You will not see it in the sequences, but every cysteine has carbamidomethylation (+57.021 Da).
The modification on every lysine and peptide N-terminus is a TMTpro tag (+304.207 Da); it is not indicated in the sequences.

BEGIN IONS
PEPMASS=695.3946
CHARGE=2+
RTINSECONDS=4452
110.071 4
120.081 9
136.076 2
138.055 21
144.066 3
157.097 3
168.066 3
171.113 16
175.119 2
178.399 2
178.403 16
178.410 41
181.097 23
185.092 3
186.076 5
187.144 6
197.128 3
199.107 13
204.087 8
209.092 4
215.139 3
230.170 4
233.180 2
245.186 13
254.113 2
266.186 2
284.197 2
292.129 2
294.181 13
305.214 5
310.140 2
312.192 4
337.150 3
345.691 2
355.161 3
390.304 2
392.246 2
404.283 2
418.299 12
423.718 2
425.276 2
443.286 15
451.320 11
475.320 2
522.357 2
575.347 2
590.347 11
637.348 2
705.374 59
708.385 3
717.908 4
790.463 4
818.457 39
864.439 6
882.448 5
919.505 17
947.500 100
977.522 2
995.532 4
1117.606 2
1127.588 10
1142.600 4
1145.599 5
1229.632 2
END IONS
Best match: LGDDLEPTLL
Confidence in the match: 99%
PTMs: only the fixed ones; Share of listed intensity explained: 65%; Backbone bonds with an ion: 7 of 9; Protein's organism: Homo sapiens; Specificity: one end was not made by the enzyme; Order not shown by the fragments: P7-T8
Assigned peaks: 171.113 int PT-CO; 181.097 int PT-H2O; 187.144 int TL-CO; 197.128 int TL-H2O; 199.107 int PT; 215.139 int TL; 245.186 y2; 294.181 int PTL-H2O; 305.214 tag ion; 312.192 int PTL; 390.304 a1; 418.299 b1; 425.276 y4-H2O; 443.286 y4; 475.320 b2; 590.347 b3; 705.374 b4; 790.463 a5; 818.457 b5; 919.505 a6; 947.500 b6; 1117.606 a8; 1127.588 b8-H2O; 1145.599 b8

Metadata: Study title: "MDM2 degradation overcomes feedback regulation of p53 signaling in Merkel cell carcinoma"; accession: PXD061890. This one is from Homo sapiens. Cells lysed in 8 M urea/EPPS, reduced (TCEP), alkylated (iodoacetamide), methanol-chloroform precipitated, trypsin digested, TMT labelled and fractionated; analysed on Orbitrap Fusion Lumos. Cleavage enzyme: trypsin. Instrument: Orbitrap Fusion Lumos; fragmentation: HCD.